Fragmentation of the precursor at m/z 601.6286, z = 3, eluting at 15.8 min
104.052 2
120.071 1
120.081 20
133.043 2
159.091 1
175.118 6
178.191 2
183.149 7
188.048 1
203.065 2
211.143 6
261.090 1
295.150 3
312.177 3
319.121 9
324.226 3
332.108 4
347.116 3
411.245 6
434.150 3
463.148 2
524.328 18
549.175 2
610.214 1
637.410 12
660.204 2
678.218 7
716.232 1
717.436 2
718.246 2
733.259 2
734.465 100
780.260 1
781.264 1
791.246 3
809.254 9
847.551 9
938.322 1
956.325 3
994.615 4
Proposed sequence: C[+57.0215]WSDEMFLPLLVHR
How sure: firm
Modifications: carbamidomethylation on C1
Monoisotopic mass: 1801.8644 Da
Backbone bonds with an ion: 12 of 13
Residues the ladder does not order: C1-W2
Matched peaks:
104.052 2 imm. M
120.071 1 n/a
120.081 20 imm. F
133.043 2 a1
159.091 1 imm. W
175.118 6 y1
178.191 2 n/a
183.149 7 internal-LP-CO
188.048 1 n/a
203.065 2 internal-SD
211.143 6 internal-LP
261.090 1 internal-EM
295.150 3 y2-NH3
312.177 3 y2
319.121 9 a2
324.226 3 internal-LPL
332.108 4 internal-SDE
347.116 3 b2
411.245 6 y3
434.150 3 b3
463.148 2 internal-SDEM
524.328 18 y4
549.175 2 b4
610.214 1 n/a
637.410 12 y5
660.204 2 b5-H2O
678.218 7 b5
716.232 1 n/a
717.436 2 y6-NH3
718.246 2 n/a
733.259 2 n/a
734.465 100 y6
780.260 1 n/a
781.264 1 a6
791.246 3 b6-H2O
809.254 9 b6
847.551 9 y7
938.322 1 b7-H2O
956.325 3 b7
994.615 4 y8

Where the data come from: The data also served to build spectral libraries for DIA and PRM assays of SARS-CoV-2 proteins. Digested with trypsin. The peptides were measured on Orbitrap Fusion Lumos.